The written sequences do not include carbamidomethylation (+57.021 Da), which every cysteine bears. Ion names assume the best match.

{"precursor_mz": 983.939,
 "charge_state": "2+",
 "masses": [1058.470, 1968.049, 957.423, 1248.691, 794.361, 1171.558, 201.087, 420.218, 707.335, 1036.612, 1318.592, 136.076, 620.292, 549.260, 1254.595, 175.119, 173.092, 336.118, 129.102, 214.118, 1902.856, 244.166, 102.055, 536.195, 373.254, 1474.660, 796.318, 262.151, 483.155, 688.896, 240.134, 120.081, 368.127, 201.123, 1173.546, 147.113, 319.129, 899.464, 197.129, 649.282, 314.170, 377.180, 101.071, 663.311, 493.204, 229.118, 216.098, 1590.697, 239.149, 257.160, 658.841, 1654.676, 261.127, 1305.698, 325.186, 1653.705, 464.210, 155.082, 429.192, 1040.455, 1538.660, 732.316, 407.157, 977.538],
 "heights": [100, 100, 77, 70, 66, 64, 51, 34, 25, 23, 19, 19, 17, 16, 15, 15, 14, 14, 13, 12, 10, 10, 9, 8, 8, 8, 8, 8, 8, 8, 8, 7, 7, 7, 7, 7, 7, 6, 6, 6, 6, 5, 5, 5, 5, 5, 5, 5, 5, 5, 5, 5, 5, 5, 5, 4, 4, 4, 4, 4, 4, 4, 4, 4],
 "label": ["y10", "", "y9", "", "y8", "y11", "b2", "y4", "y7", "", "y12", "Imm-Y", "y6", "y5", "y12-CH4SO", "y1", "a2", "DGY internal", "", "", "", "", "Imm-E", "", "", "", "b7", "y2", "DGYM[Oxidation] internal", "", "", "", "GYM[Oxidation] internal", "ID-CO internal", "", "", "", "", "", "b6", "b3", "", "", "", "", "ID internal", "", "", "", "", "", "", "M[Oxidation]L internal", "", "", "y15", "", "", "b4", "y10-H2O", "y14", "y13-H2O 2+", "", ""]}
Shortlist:
1) AEIDGYM[Oxidation]LTYSSAEGTSR: secure, 99%
Modifications: oxidation on M7
Cleavages seen: 14 of 17
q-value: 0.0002
Source protein: Tenascin N (tnn, F1QSR3)
Residues: 459-476
Species: Danio rerio
Precursor neutral mass: 1965.863 Da

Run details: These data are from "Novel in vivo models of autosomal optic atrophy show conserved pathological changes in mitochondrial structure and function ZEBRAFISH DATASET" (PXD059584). The specimen is from Danio rerio. Conditions of this sample: material: larval heads. The protease used was trypsin. The peptides were measured on Q Exactive. Charge deconvolution was applied to those fragments whose charge was readable.